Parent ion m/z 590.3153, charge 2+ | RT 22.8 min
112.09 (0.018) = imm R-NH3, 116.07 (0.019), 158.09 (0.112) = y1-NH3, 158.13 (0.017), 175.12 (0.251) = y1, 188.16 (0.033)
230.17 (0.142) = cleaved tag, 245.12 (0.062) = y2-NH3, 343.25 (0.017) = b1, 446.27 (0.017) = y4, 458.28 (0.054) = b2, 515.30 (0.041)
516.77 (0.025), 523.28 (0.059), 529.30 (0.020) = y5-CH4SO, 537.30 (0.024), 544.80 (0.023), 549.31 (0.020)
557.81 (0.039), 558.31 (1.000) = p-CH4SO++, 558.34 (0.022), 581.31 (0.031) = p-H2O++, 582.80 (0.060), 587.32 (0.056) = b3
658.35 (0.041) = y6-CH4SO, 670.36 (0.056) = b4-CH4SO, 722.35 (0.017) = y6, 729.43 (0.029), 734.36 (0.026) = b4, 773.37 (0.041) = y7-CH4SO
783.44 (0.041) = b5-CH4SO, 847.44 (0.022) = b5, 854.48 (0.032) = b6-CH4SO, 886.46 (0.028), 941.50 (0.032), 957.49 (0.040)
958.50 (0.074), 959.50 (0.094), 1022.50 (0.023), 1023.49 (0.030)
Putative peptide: [+229.1629]-LDEM[+15.9949]LASR, 0.99
Formula: C46[13C]4H87N12[15N]O17S | Calculated mass: 1178.6168 Da | Mass error: -0.6 ppm | Intensity explained: 74% | Bond coverage: 6 of 7 | Residues the ladder does not order: A6-S7

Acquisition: Experimental condition: organism: Haematococcus pluvialis; material: extracellular vesicles from culture medium; treatment: high light (350 µmol/m2/s) and sodium acetate (45 mM) stress; extract: exosome protein extraction kit, tryptic peptides; method: TMT labelling, HPLC fractionation, LC-MS/MS. The protein sample was treated with trypsin for digestion.